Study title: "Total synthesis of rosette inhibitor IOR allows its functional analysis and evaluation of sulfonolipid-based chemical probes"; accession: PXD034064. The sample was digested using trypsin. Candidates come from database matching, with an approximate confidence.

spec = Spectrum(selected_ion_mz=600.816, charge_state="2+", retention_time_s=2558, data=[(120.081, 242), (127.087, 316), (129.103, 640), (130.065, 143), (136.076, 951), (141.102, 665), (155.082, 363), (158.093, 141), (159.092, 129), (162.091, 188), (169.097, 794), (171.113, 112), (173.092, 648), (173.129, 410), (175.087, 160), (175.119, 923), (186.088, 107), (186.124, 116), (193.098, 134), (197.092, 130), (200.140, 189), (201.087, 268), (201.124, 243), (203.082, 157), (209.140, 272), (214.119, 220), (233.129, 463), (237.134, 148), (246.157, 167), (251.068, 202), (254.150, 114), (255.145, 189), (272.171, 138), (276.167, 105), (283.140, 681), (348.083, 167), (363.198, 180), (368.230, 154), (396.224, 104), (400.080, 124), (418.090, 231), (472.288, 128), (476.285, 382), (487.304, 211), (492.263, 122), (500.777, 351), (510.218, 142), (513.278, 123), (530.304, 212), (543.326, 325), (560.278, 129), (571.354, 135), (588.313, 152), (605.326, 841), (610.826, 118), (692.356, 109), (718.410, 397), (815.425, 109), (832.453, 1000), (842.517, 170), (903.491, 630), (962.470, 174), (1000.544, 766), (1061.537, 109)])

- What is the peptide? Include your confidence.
  AEPANIELTSR
Confidence: 0.99

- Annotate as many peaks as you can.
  [(158.093, "y1-NH3"), (173.092, "a2"), (175.119, "y1"), (201.087, "b2"), (283.140, "internal PAN"), (363.198, "y3"), (396.224, "internal PANI"), (476.285, "y4"), (492.263, "y9-NH3²⁺"), (500.777, "y9²⁺"), (605.326, "y5"), (718.410, "y6"), (815.425, "y7-NH3"), (832.453, "y7"), (903.491, "y8"), (1000.544, "y9")]

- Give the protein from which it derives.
  Dynein axonemal heavy chain 7 (PTSG_07966, F2UGU8, Salpingoeca rosetta), residues 672 to 682.

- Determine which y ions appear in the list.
  y1, y3, y4, y5, y6, y7, y8 and y9.